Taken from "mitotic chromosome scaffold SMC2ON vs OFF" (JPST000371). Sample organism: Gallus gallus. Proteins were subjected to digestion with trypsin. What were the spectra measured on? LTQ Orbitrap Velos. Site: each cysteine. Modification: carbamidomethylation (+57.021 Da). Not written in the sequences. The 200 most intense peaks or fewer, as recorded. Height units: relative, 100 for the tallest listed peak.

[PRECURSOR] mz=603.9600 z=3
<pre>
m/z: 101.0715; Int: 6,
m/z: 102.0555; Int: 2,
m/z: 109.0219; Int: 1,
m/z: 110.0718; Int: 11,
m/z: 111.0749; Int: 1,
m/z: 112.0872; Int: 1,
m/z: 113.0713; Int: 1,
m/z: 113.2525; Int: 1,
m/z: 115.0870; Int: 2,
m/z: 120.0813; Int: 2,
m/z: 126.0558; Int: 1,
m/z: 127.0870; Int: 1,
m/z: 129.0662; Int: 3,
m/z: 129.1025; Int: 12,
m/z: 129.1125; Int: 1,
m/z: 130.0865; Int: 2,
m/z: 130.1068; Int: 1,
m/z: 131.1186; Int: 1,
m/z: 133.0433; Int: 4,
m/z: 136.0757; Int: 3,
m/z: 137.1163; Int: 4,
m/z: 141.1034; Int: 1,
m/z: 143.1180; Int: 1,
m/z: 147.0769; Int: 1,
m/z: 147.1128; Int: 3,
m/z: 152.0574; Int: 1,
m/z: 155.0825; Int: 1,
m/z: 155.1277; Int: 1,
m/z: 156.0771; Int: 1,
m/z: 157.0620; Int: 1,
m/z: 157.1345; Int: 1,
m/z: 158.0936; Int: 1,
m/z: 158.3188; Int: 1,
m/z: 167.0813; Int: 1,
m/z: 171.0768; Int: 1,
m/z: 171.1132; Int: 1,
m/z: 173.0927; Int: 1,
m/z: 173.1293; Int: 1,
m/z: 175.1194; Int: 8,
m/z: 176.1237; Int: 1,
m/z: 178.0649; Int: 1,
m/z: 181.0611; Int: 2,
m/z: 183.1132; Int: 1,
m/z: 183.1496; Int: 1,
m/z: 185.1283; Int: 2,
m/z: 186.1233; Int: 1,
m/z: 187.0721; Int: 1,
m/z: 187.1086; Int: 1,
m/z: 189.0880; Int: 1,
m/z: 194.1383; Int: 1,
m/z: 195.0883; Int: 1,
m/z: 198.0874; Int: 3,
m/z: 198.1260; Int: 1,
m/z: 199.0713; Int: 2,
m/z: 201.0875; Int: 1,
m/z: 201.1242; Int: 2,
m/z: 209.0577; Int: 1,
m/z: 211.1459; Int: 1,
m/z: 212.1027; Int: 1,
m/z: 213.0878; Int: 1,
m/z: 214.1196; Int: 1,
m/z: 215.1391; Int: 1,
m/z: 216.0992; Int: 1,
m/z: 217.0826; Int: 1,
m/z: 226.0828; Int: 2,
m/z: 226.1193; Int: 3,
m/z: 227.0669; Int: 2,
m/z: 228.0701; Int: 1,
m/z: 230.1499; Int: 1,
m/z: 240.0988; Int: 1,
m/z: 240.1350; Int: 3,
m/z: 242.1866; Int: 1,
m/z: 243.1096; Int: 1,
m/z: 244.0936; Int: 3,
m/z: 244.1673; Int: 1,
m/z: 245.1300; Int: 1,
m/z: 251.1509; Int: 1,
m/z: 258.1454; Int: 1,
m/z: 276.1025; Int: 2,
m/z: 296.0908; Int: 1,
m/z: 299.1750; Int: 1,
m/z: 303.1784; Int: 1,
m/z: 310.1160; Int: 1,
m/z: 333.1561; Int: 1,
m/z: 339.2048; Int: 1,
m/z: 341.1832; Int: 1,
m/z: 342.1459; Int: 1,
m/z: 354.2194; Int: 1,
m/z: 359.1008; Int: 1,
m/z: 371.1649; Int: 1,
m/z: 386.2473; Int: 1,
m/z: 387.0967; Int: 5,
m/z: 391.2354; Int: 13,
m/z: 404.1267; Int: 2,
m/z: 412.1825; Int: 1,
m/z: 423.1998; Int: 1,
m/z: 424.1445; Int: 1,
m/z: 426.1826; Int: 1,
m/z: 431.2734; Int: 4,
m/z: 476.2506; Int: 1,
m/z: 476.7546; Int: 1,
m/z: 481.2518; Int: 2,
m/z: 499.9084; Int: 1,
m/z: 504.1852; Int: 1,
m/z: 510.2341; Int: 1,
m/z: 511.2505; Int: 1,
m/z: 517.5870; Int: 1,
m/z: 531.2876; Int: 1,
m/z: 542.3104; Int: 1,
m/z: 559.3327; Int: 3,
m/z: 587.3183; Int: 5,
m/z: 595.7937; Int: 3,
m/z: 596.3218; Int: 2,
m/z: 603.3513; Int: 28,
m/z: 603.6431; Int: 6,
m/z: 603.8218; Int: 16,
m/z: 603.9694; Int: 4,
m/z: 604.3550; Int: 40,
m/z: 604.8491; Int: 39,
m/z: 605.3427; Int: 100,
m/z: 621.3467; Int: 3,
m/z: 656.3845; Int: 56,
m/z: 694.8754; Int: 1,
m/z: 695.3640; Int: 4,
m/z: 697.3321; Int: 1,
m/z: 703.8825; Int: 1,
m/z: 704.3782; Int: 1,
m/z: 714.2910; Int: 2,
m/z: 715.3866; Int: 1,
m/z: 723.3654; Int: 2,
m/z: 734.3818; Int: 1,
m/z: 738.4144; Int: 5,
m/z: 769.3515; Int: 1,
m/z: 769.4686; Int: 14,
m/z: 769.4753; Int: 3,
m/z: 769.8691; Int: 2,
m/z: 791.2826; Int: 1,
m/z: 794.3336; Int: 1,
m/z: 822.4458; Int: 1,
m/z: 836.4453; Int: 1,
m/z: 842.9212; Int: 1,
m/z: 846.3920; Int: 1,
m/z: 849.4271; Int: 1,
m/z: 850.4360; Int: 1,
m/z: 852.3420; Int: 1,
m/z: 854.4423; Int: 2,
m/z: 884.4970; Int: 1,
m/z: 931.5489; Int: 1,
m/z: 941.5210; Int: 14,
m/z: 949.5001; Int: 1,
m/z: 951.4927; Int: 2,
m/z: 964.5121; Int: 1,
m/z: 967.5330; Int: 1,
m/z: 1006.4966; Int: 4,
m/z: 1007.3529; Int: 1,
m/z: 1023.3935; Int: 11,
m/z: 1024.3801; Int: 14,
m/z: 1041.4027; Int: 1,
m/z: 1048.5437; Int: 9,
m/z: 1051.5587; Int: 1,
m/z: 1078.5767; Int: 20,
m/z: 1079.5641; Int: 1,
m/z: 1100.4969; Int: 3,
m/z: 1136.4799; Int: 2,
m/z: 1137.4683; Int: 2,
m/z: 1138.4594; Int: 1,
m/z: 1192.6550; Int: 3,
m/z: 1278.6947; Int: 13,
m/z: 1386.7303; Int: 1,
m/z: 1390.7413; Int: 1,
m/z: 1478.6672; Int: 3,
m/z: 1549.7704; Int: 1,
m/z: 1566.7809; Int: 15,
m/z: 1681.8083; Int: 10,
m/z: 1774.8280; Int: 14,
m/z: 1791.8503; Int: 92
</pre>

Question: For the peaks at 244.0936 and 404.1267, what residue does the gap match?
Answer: Difference 160.0331, in line with cysteine (C) with carbamidomethylation (residue mass 160.0306).

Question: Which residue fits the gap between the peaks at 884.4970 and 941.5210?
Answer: Gap 57.0240: glycine (G), residue mass 57.0215.

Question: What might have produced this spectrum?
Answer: QDCQSLHGDIPQKQR
Probability correct: 0.99

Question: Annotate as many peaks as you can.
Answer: a1 at 101.0715 | immonium H at 110.0718 | immonium H M+1 at 111.0749 | immonium R-NH3 at 112.0872 | immonium R at 129.1125 | immonium C(cam) at 133.0433 | y1-NH3 at 158.0936 | internal SL-CO at 173.1293 | y1 at 175.1194 | y1 M+1 at 176.1237 | internal SL-H2O at 183.1132 | internal IP-CO at 183.1496 | internal HG at 195.0883 | internal PQ-CO at 198.1260 | internal SL at 201.1242 | internal IP at 211.1459 | a2 at 216.0992 | b2-H2O at 226.0828 | internal PQ at 226.1193 | b2-NH3 at 227.0669 | b2-NH3 M+1 at 228.0701 | b2 at 244.0936 | internal LH at 251.1509 | y2 at 303.1784 | internal HGD at 310.1160 | internal IPQ at 339.2048 | b3-NH3 at 387.0967 | b3 at 404.1267 | internal LHGD at 423.1998 | b7-H2O²⁺ at 426.1826 | y3 at 431.2734 | y4-NH3 at 542.3104 | y4 at 559.3327 | y5 at 656.3845 | y12-H2O²⁺ at 694.8754 | y12-NH3²⁺ at 695.3640 | y12²⁺ at 703.8825 | y12²⁺ M+1 at 704.3782 | b6-H2O at 714.2910 | y6 at 769.4686 | y7 at 884.4970 | y8 at 941.5210 | b9-H2O at 1023.3935 | b9-NH3 at 1024.3801 | b9 at 1041.4027 | y9 at 1078.5767 | b10-H2O at 1136.4799 | b10-NH3 at 1137.4683 | y11 at 1278.6947 | y13-NH3 at 1549.7704 | y13 at 1566.7809 | y14 at 1681.8083

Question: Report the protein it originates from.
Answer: RNA helicase (DDX21, A0A8V0ZUQ0), residues 408 to 422.

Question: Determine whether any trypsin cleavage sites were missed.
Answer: 1 missed, following K13.

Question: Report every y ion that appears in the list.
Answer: y1, y2, y3, y4, y5, y6, y7, y8, y9, y11, y12, y13 and y14.

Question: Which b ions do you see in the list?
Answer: b2, b3 and b9.